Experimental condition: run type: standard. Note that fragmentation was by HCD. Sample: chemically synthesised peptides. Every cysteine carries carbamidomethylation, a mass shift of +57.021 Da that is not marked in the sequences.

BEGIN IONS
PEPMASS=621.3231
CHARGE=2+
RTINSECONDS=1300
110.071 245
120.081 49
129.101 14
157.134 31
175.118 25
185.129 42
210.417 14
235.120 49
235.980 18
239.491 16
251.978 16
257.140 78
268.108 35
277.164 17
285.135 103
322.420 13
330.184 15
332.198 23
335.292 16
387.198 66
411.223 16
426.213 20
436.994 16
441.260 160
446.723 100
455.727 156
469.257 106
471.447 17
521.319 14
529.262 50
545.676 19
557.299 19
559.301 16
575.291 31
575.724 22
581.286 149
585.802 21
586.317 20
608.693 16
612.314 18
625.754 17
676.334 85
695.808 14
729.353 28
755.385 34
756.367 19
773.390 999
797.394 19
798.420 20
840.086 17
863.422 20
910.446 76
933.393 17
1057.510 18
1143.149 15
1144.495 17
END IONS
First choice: ALFHPTGGTQGR [99%]
Molecular formula: C54H84N18O16; Error: +0.3 ppm; Matched intensity: 79%; Bond coverage: 7 of 11; Observed mass: 1240.632 Da; Residues whose order the peaks leave open: G7-G11
Labelled peaks: 110.071: imm(H), 120.081: imm(F), 157.134: a2, 175.118: y1, 185.129: b2, 235.120: int. HP, 257.140: int. FH-CO, 285.135: int. FH, 332.198: b3, 387.198: y8(2+), 441.260: a4, 446.723: y9-H2O(2+), 455.727: y9(2+), 469.257: b4, 529.262: y10(2+), 575.291: y6, 585.802: y11(2+), 612.314: precursor-H2O(2+), 676.334: y7, 755.385: y8-H2O, 756.367: y8-NH3, 773.390: y8, 910.446: y9, 1057.510: y10